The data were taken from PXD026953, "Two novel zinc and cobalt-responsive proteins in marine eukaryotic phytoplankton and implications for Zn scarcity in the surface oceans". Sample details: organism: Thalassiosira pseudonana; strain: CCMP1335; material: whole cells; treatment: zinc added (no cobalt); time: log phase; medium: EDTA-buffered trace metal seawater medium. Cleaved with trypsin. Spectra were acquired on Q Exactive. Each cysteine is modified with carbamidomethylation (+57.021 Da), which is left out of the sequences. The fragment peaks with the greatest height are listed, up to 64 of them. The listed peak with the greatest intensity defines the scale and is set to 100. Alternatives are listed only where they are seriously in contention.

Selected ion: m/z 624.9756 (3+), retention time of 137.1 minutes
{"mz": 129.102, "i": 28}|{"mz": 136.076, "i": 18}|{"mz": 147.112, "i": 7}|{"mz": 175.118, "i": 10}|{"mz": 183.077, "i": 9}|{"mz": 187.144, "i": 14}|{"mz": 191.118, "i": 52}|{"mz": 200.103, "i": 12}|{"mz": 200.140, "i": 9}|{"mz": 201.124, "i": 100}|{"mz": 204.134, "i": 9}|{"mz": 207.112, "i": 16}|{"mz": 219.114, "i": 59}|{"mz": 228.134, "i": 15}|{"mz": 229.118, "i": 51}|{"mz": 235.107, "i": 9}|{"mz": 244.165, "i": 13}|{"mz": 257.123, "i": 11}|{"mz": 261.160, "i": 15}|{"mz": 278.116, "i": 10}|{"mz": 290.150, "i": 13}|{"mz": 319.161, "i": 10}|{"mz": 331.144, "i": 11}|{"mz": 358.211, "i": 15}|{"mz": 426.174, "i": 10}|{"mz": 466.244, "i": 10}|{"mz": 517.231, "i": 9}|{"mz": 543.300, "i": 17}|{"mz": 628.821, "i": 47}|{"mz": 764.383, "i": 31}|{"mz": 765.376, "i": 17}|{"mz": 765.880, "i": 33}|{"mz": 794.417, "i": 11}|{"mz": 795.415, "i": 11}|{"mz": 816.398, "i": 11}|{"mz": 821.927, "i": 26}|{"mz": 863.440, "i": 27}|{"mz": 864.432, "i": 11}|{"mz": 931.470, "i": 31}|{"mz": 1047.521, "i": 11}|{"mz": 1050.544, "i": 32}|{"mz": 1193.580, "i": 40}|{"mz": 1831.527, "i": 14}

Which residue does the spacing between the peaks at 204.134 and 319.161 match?
Subtraction gives 115.027, which matches the residue mass of aspartate (D) (115.027).

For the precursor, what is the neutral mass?
The calculation (m/z − 1.00728) × 3 returns 1871.905 Da.

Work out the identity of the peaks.
y1 +K = 147.11 | y2 +G = 204.13 | y3 +D = 319.16 | y7 = 764.38 | y8 +V = 863.44 | y11 +GCL = 1193.58 | b2 +FA = 219.11 | b3 +A = 290.15 | y1-18 = 129.10 | a2 = 191.12 | int(IGC) = 331.14 | imm. Y = 136.08

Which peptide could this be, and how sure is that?
FAAYNIGCLVTTDKDGK
Confidence: 99%
Competing matches: nothing close

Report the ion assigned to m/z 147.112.
The ion at m/z 147.112 is y1, corresponding to the last residue (K), charge 1+.